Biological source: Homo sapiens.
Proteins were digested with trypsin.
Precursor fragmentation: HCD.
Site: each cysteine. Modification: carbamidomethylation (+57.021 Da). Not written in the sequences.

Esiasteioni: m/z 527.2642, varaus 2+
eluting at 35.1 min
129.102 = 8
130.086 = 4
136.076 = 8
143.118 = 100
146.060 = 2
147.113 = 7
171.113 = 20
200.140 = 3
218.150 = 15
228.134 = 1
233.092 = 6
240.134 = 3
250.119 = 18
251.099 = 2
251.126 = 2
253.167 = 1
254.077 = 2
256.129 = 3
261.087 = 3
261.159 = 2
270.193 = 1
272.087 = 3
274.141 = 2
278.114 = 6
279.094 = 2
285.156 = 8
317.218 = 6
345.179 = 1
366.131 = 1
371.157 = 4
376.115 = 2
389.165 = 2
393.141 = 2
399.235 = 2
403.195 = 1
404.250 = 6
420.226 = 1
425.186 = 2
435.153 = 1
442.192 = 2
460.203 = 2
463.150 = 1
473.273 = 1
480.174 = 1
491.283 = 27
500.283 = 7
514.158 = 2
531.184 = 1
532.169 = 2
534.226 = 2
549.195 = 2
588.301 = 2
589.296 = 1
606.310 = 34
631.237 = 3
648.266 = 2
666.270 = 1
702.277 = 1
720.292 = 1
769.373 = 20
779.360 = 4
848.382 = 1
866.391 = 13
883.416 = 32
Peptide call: GINYN[+0.9840]SSVAK (confidence 99%)
Modifications: deamidation on N5; Chemical formula: C45H72N12O17; Explained intensity: 82%; From protein: Coagulation factor XI (F11, P03951); Protein positions: 122-131; Taxon: Homo sapiens
Labelled peaks:
129.10  y1-H2O
130.09  y1-NH3
136.08  imm Y
143.12  a2
147.11  y1
171.11  b2
200.14  y2-H2O
218.15  y2
228.13  int. IN
250.12  int. NY-CO
256.13  int. SSV-H2O
274.14  int. SSV
278.11  int. NY
285.16  b3
317.22  y3
345.18  int. SSVA
366.13  int. YN[+0.9840]S
389.17  int. N[+0.9840]SSV
393.14  int. NYN[+0.9840]
404.25  y4
473.27  y5-H2O
480.17  int. NYN[+0.9840]S
491.28  y5
588.30  y6-H2O
606.31  y6
769.37  y7
866.39  y8-NH3
883.42  y8